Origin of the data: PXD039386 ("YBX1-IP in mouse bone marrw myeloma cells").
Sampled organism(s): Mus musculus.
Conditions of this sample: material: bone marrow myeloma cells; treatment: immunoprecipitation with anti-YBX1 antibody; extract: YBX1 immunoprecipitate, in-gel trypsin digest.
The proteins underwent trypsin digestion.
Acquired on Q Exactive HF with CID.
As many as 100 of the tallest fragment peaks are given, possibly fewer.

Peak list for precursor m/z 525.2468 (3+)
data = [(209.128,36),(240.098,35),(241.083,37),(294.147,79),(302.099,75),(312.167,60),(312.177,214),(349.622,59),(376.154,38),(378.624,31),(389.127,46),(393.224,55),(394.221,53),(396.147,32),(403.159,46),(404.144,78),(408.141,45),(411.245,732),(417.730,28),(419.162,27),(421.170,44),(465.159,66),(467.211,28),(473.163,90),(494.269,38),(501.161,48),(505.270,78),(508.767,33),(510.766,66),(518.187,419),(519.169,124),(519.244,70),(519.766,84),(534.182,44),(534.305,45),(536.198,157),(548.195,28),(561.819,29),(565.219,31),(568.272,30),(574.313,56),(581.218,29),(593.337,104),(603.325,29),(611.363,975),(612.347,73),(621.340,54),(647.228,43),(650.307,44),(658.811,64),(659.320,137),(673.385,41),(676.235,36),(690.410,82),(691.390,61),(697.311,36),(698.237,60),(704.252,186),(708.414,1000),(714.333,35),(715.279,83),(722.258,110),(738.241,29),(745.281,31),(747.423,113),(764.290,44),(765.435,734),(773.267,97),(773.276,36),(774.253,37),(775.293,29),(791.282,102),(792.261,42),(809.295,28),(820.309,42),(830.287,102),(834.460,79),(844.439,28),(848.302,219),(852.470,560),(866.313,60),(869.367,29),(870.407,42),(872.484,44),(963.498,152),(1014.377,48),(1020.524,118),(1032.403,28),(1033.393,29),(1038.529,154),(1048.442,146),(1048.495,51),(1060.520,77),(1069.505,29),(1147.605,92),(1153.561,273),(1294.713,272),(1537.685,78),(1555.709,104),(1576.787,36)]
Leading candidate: QEYDE(cam)SGPSIVHR
Reliability: 90%
Not ruled out: none
PTMs: carbamidomethylation on E5
Calculated mass: 1572.7168 Da
Mass error: +1.1 ppm
Bonds covered: 9 of 12
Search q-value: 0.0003
Order not fixed by the main ion series: Q1-E2, S9-I10, H12-R13
Explained peaks: [(708.414, "y6"), (611.363, "y5"), (765.435, "y7"), (411.245, "y3"), (852.470, "y8"), (518.187, "b4-H2O"), (1153.561, "y10"), (848.302, "b7-H2O"), (312.177, "y2"), (704.252, "b5-H2O"), (536.198, "b4"), (1038.529, "y9"), (519.169, "b4-NH3"), (1020.524, "y9-H2O"), (747.423, "y7-H2O"), (722.258, "b5"), (791.282, "b6-H2O"), (519.766, "y9²⁺"), (690.410, "y6-H2O"), (834.460, "y8-H2O"), (404.144, "b3-NH3"), (302.099, "internal-DE(cam)"), (519.244, "prec-H2O³⁺"), (465.159, "internal-YDE(cam)"), (510.766, "y9-H2O²⁺"), (658.811, "y11²⁺"), (691.390, "y6-NH3"), (866.313, "b7"), (394.221, "y3-NH3"), (403.159, "b3-H2O"), (389.127, "internal-DE(cam)S"), (408.141, "internal-EYD"), (534.305, "internal-PSIVH"), (421.170, "b3"), (792.261, "b6-NH3"), (241.083, "b2-NH3"), (240.098, "b2-H2O"), (714.333, "y12-H2O²⁺"), (568.272, "y10-H2O²⁺"), (417.730, "y8-H2O²⁺"), (809.295, "b6")]